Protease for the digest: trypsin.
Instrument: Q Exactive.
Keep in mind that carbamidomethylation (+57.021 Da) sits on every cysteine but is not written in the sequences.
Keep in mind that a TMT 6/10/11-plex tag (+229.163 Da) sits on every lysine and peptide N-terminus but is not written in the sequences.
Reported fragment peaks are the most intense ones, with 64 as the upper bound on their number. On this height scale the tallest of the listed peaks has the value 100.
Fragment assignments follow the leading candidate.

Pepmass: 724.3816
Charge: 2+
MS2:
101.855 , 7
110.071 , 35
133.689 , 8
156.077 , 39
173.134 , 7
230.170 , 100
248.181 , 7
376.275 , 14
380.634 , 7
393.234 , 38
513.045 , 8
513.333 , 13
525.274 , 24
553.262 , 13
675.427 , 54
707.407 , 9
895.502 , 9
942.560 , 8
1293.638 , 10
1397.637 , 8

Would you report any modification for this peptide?
No, there is none to report.

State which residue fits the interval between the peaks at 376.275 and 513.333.
gap=137.058; residue=histidine (H); residue mass=137.059

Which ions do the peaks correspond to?
y1 +K 376.28, y2 +H 513.33, b1 +Y 393.23, b2 +C 553.26, a2 525.27, Imm-H 110.07, cleaved tag 230.17

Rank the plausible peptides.
YCPNGNHK
Confidence: 98%